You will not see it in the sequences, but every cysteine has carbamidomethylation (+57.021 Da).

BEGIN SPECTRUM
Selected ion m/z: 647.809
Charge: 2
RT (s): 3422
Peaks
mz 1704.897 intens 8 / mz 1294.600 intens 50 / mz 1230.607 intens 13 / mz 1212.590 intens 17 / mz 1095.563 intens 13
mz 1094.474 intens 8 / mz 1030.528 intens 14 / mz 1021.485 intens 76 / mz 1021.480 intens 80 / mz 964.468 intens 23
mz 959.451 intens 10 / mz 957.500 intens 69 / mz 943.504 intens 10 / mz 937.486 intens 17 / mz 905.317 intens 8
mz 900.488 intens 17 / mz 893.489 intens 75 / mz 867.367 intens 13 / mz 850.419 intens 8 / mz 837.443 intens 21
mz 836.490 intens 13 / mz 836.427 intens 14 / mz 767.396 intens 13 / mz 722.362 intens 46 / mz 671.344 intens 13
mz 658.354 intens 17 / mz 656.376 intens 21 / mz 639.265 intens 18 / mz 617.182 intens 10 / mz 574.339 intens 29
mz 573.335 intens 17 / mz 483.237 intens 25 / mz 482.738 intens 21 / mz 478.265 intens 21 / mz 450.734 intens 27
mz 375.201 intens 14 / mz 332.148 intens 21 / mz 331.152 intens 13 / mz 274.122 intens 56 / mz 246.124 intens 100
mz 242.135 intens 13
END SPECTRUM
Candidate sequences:
- CLGPM(ox)M(ox)AEVVR (confidence 90%)
Modified residues: oxidation on M5 and oxidation on M6
Molecular formula: C52H91N15O17S3
Calculated mass: 1293.5880 Da
Backbone bonds with an ion: 3 of 10
Residues the ladder does not order: C1-L2, P4-M6, A7-R11
Peak labels: 246.124 is a2+, 274.122 is b2+, 450.734 is y8-CH4SO++, 482.738 is y8++, 483.237 is y8++ isotope, 573.335 is y5+, 656.376 is y6-CH4SO+, 964.468 is y8+, 1021.480 is y9+, 1294.600 is precursor+

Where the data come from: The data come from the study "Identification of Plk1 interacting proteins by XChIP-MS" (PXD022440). Origin (species): Xenopus laevis. The sample: material: chromatin immunoprecipitate from sperm nuclei replicated in egg extract; extract: formaldehyde cross-linked chromatin immunoprecipitation, in-gel tryptic digest. Peptides were produced with trypsin as the protease. What were the spectra measured on? TripleTOF 4600.